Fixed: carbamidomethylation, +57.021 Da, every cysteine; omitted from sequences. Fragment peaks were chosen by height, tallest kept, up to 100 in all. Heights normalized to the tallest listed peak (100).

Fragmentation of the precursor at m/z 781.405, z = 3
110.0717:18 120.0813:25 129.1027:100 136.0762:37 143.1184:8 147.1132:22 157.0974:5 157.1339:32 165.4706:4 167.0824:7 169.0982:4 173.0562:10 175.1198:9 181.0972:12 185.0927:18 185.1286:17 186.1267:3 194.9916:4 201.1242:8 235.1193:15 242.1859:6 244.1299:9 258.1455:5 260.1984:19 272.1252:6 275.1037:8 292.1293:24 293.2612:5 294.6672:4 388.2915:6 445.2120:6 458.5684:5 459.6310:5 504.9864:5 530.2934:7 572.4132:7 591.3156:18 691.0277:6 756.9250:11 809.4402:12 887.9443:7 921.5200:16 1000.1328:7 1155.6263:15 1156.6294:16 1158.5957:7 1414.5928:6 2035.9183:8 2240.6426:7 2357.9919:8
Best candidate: DGVPSIM[Oxidation]NPDDKGGLEEALKLK
Match confidence: 0.90
Calculated monoisotopic mass: 2341.1835 Da
Intensity explained: 32%
Protein: Electron transfer flavoprotein subunit beta (etfB, A0A0B7GYW9)
Protein positions: 28-49
Observed mass: 2341.193 Da
Order taken from the database: D1-G2, P4-N8, P9-E17, A18-L19
Fragment ions: {"147.11": "y(1)", "260.20": "y(2)", "388.29": "y(3)", "572.41": "y(5)", "756.93": "y(14)^2", "691.03": "y(19)^3", "173.06": "b(2)", "272.13": "b(3)", "129.10": "y(1)-H2O", "242.19": "y(2)-H2O", "244.13": "a(3)"}

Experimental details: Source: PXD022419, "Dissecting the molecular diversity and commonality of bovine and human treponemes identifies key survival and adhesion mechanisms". Sample details: material: cell pellet. The digest was prepared with trypsin. MS/MS acquired on Q Exactive.